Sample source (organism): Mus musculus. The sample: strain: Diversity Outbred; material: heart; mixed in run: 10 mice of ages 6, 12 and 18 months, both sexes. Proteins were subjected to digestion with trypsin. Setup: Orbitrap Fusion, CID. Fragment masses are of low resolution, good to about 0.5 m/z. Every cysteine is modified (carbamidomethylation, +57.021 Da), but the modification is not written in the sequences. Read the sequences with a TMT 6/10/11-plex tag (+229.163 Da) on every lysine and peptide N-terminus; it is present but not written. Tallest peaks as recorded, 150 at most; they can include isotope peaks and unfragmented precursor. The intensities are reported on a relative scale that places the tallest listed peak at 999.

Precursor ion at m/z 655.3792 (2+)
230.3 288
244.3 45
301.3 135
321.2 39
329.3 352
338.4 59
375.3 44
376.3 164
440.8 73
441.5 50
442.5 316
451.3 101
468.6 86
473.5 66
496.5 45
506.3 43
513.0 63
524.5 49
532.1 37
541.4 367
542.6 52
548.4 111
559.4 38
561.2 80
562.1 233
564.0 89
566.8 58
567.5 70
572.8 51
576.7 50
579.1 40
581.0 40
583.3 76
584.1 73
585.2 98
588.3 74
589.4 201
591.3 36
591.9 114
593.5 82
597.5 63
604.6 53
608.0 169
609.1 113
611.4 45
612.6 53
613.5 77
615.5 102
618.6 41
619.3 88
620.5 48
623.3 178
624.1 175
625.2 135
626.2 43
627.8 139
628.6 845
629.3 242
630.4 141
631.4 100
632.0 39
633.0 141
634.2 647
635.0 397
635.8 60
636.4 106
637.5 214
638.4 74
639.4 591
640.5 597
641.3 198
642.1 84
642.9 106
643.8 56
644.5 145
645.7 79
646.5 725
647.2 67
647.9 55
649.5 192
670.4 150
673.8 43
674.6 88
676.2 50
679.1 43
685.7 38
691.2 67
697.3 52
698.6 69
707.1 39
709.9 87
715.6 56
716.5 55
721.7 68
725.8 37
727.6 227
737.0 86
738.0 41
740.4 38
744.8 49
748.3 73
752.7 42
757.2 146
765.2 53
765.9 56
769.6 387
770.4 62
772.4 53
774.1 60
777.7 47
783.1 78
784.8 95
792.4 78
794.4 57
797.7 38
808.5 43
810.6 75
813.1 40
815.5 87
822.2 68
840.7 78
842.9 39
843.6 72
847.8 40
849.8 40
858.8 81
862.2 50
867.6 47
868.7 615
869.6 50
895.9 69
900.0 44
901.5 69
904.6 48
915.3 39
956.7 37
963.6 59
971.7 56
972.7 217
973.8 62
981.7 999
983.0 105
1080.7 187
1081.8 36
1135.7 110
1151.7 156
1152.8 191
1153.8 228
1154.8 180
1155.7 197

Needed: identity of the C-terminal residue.
Arginine, i.e. R.

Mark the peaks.
338.4 (y2 +YR) | 583.3 (y4 +MN) | 670.4 (y5 +S) | 769.6 (y6 +V) | 868.7 (y7 +V) | 981.7 (y8 +I) | 329.3 (b1 +V) | 442.5 (b2 +I) | 541.4 (b3 +V) | 640.5 (b4 +V) | 727.6 (b5 +S) | 858.8 (b6 +M) | 972.7 (b7 +N) | 1135.7 (b8 +Y) | 963.6 (y8-H2O) | 840.7 (b6-H2O) | 301.3 (a1) | 646.5 (parent-H2O++) | 542.6 (b3 13C) | 770.4 (y6 13C) | 869.6 (y7 13C) | 973.8 (b7 13C)

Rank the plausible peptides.
1) VIVVSMNYR, probability 99%

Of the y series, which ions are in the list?
y2, y4, y5, y6, y7 and y8.

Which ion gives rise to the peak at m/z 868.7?
Peak at m/z 868.7, assigned y7: the last 7 residues (VVSMNYR), charge 1+.

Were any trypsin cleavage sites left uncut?
There are none.

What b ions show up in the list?
b1, b2, b3, b4, b5, b6, b7 and b8.